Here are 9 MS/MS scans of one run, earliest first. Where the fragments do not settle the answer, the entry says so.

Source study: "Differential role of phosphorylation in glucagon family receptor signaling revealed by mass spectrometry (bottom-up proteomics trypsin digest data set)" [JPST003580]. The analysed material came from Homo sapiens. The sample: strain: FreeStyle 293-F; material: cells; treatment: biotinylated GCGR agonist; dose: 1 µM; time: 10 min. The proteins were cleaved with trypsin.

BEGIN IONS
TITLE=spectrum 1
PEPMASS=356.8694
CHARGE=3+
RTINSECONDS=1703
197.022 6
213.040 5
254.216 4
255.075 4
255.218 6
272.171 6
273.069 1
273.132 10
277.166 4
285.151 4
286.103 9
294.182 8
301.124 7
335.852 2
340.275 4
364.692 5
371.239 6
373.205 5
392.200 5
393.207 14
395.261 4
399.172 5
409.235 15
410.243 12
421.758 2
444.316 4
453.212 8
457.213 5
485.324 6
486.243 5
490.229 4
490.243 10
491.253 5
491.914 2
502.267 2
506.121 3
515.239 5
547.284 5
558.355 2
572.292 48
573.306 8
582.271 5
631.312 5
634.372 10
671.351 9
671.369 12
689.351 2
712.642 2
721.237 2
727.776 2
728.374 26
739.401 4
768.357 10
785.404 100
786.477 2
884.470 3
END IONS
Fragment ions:
y6 728.374
y6^2+ 364.692
y7^2+ 393.207
b8 785.404
y7-NH3 768.357
Candidates, best first: {"ILGGFAPEHK": "65%", "none of these": "35%"}

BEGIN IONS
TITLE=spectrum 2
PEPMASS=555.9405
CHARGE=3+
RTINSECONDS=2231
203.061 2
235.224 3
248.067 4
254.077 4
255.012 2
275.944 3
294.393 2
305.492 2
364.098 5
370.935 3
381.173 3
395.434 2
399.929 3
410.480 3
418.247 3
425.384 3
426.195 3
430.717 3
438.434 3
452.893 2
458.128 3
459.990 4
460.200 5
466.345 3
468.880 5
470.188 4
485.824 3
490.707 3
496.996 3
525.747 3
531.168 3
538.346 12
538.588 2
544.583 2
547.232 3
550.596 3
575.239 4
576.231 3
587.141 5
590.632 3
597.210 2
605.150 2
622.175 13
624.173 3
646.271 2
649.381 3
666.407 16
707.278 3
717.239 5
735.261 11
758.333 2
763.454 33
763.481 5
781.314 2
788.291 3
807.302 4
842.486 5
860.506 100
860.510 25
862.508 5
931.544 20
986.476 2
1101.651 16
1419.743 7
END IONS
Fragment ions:
y4 538.346
y5 666.407
y6 763.454
y7 860.510
y8 931.544
y10 1101.651
b2 248.067
b6 622.175
b7 735.261
y5-NH3 649.381
b7-H2O 717.239
b8-H2O 788.291
Candidates, best first: {"C[+57.0215]SDSDGLAPPQHLIR": "99%"}
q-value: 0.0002

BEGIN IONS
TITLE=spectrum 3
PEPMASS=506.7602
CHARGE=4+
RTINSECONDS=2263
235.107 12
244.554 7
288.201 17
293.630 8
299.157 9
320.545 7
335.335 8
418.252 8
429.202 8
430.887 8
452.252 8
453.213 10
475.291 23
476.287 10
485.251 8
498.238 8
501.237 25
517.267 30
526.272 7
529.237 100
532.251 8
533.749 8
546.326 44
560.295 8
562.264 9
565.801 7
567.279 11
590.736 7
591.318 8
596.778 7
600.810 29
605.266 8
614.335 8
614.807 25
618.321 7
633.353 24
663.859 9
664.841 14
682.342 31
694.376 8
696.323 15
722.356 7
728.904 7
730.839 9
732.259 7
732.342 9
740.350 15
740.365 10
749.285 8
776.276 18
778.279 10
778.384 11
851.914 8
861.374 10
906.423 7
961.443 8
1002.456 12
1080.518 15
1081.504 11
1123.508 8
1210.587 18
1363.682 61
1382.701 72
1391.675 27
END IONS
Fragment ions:
y4 475.291
y5 546.326
y6 633.353
y12 1382.701
b4 529.237
b10^2+ 614.807
b11 1391.675
b10-H2O 1210.587
b12-H2O^2+ 730.839
a11 1363.682
Candidates, best first: {"NREELGFRPEYSASQLK": "90%"}
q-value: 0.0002

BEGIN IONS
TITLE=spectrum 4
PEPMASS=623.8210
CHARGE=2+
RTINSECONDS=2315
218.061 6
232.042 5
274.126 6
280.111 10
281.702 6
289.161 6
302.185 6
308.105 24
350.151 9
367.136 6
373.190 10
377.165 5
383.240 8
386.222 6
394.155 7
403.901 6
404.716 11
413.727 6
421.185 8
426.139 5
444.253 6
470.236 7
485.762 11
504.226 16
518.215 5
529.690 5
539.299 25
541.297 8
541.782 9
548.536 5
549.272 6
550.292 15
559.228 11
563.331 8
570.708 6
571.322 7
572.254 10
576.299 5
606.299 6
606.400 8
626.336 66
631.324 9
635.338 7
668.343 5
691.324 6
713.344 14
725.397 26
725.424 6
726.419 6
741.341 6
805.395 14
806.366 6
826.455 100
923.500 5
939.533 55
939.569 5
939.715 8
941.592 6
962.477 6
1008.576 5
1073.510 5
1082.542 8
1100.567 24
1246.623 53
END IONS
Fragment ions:
y2 289.161
y4 539.299
y5 626.336
y6 725.397
y7 826.455
y7^2+ 413.727
y8 939.533
y9^2+ 550.292
b2 308.105
b3 421.185
y9-NH3 1082.542
y9-NH3^2+ 541.782
b4-H2O 504.226
a2 280.111
parent 1246.623
Candidates, best first: {"FC[+57.0215]ITVSHLNR": "99%"}
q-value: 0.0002

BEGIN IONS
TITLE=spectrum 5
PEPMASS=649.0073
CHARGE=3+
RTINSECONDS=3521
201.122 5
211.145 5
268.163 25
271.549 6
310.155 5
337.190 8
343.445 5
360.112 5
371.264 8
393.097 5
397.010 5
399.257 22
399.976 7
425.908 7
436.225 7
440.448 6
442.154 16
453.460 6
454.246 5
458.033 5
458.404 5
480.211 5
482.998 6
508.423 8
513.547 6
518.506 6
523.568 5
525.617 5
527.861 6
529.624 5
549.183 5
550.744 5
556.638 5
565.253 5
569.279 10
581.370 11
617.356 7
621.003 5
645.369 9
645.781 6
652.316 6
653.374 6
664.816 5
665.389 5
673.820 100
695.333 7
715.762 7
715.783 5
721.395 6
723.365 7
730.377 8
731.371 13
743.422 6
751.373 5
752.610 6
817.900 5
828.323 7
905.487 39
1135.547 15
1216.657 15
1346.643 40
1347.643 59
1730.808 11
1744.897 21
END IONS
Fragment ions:
y5 645.369
y7 905.487
y9 1135.547
y11 1346.643
y11^2+ 673.820
y12^2+ 730.377
y15 1744.897
b2 201.122
y11-H2O^2+ 664.816
b6-H2O 581.370
PNDD internal 442.154
y11 iso1 1347.643
Candidates, best first: {"SILTAIPNDDPYFHITK": "90%"}
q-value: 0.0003

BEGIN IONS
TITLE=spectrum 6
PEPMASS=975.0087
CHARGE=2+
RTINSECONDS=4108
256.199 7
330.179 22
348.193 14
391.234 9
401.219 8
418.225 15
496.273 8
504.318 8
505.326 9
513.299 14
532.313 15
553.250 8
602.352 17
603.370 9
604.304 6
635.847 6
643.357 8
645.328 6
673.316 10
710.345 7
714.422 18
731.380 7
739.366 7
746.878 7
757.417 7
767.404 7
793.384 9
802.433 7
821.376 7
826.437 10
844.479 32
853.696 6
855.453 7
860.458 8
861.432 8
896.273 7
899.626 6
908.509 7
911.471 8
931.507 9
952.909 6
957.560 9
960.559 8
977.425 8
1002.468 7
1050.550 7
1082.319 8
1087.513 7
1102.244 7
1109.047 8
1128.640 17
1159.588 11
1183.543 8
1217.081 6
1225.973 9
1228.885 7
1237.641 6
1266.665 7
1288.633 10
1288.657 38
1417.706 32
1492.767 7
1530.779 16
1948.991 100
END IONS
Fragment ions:
y4 418.225
y6 602.352
y8 844.479
y9 957.560
y11 1128.640
y12 1288.657
y13 1417.706
y14 1530.779
b3 348.193
b5 532.313
b7 821.376
y5-H2O 513.299
b3-H2O 330.179
b4-H2O 401.219
b6-H2O 643.357
b10-H2O 1087.513
a5 504.318
Candidates, best first: {"FSLALEC[+57.0215]GNIEIALEAAK": "99%"}
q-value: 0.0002

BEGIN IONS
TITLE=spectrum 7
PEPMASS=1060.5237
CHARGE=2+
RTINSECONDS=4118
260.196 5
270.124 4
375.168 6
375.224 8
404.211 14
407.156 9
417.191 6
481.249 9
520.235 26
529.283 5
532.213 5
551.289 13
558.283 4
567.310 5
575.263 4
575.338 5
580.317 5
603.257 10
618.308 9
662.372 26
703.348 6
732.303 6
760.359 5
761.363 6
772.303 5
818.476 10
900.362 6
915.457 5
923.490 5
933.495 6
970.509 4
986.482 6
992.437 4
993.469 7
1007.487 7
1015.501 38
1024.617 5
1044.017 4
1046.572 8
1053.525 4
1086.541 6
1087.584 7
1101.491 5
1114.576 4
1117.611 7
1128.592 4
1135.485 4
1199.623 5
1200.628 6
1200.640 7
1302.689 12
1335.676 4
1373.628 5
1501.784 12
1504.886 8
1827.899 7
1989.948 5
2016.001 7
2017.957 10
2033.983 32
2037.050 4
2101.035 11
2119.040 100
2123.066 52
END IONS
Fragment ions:
y3 404.211
y4 551.289
y8 1015.501
y9 1128.592
y10 1199.623
b3 375.168
b6 703.348
b9 992.437
y16-NH3^2+ 915.457
y17-NH3 1989.948
y10 iso1 1200.628
Candidates, best first: {"IC[+57.0215]TLSQSMAITYSLFQEK": "90%"}
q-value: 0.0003

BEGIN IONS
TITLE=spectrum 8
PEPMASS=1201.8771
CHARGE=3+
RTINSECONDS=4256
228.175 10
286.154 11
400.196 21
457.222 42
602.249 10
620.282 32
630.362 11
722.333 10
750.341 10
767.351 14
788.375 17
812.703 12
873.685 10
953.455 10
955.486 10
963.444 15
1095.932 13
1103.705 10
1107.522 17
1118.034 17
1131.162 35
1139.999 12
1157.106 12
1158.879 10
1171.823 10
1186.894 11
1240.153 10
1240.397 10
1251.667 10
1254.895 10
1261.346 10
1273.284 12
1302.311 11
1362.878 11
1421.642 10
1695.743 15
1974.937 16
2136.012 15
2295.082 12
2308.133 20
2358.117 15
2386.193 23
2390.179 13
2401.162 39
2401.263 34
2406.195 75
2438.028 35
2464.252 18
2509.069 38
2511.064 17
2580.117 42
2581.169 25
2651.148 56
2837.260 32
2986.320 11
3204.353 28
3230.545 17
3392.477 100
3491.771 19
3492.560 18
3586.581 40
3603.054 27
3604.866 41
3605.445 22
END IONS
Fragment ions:
y21 2438.028
y22 2509.069
y23 2580.117
y24 2651.148
y26 2837.260
y29 3204.353
y30^2+ 1695.743
b3 400.196
b4 457.222
b5 620.282
b6 767.351
b8 953.455
b19-H2O 1974.937
Candidates, best first: {"NVWGYFSVAAAGGLHEFADSQFGHC[+57.0215]FSWGENR": "90%"}
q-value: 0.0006

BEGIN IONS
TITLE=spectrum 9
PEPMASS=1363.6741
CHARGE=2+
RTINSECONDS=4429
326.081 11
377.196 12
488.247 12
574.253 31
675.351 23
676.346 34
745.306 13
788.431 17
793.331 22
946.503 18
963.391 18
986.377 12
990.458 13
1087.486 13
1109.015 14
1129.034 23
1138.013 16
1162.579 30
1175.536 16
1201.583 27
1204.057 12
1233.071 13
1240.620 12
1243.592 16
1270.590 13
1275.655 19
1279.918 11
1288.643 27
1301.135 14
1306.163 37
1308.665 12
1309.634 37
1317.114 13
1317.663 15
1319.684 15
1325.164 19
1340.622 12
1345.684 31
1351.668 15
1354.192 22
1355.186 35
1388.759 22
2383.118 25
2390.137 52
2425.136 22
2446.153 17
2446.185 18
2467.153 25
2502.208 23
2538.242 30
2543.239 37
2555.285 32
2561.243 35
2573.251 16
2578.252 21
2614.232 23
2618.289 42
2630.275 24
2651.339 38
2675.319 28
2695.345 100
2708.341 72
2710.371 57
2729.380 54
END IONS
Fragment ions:
y6 675.351
y7 788.431
y9 946.503
y11 1162.579
y12 1275.655
y13 1388.759
y24^2+ 1306.163
b7 793.331
b5-NH3 574.253
b9-H2O 963.391
parent-NH3^2+ 1355.186
Candidates, best first: {"DQIAYSDTSPFLILSEASLADLNSR": "90%"}
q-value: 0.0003